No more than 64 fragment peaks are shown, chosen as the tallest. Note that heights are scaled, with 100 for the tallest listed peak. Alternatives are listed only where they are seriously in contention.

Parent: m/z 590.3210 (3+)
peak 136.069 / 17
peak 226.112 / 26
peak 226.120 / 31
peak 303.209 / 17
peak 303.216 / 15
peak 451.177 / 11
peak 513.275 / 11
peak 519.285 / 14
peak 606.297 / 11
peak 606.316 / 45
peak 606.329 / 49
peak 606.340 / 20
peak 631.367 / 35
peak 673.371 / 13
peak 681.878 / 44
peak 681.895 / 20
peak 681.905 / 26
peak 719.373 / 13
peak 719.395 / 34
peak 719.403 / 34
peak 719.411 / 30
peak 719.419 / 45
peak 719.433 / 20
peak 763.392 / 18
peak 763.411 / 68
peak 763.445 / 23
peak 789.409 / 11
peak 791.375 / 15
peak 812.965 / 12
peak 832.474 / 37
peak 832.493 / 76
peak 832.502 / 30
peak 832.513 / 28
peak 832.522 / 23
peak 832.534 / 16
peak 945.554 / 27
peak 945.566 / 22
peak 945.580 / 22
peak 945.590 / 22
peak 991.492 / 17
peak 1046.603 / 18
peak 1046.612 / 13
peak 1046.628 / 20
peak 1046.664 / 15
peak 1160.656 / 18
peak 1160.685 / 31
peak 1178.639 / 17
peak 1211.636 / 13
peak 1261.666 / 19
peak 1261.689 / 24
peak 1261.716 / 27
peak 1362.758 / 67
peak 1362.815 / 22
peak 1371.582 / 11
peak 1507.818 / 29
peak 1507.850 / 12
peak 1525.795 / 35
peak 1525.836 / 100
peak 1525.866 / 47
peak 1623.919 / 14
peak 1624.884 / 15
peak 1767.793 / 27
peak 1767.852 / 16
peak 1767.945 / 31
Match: GSVYTTNTILLSSEKR
Probability correct: 99%
Molecular formula: C76H129N21O27 | Calculated monoisotopic mass: 1767.9367 Da | Error: +2.5 ppm | Intensity explained: 41% | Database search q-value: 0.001 | Protein: Desmocollin-2 (DSC2, Q02487) | Protein's organism: Homo sapiens | Measured neutral mass: 1767.941 Da | Order not shown by the fragments: G1-S2, S13-E14, K15-R16
Peak annotations:
1525.836	y13+
832.493	y7+
763.411	y13++
1362.758	y12+
606.316	y5+
681.878	y12++
631.367	y11++
719.403	y6+
226.120	b3-H2O+
1507.818	y13-H2O+
1261.716	y11+
945.566	y8+
1046.628	y9+
1160.656	y10+
1624.884	y14+
303.216	y2+
519.285	y4+
673.371	y12-NH3++
812.965	y14++
789.409	b15-NH3++

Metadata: Organism of origin: Homo sapiens. Sample details: run type: fraction series; strain: IHW09052; material: HLA-homozygous B lymphoblastoid cells; medium: RPMI with 15% fetal bovine serum and sodium pyruvate; extract: HLA-DQ-bound peptides (SPVL3 antibody affinity eluate); fraction: RP-HPLC fraction 20. Sample preparation did not include digestion with a protease. Instrument = TripleTOF 5600.